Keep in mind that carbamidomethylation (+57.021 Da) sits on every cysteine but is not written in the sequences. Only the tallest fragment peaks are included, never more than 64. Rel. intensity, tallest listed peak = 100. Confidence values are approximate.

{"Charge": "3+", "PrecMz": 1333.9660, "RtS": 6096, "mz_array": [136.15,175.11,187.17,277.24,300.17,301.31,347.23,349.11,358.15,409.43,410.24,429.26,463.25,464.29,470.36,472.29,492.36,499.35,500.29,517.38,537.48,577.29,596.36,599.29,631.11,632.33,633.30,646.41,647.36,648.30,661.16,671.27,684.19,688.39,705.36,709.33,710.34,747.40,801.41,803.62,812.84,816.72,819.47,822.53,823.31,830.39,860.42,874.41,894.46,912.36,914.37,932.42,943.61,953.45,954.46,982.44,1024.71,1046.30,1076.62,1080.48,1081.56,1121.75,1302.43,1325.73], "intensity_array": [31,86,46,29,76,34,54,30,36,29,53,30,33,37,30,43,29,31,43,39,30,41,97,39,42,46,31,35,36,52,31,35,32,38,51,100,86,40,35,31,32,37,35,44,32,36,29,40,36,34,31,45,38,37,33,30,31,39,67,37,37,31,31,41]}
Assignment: DAIYNAGLLYGVAGPGPEGGHGDLPDVDQAGEFTWLGDR (confidence 90%)
Mods: none | Theoretical neutral mass: 3998.8711 Da | Explained intensity: 25% | Bonds covered: 13 of 38 | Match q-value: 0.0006 | From protein: Virion structural protein (SPN3US_0149, G5DEP2) | Protein positions: 158-196 | Organism: Salmonella phage | Residues the ladder does not order: D1-A2, L8-E18, G19-A30, G31-E32, W35-L36, G37-D38
Peak labels: 136.15 [imm Y], 175.11 [y1], 187.17 [b2], 300.17 [b3], 347.23 [y3], 463.25 [b4], 577.29 [b5], 646.41 [y5], 648.30 [b6], 705.36 [b7], 747.40 [y6], 894.46 [y7], 1080.48 [y9], 1121.75 [y21++]

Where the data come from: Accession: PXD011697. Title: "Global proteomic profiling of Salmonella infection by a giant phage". The sample was sourced from Salmonella phage SPN3US. Experimental condition: material: cells; medium: M9CA medium with glucose. The sample was digested using trypsin. Acquisition was done on Orbitrap Fusion Lumos. MS2 resolution: low (0.5 m/z tolerance).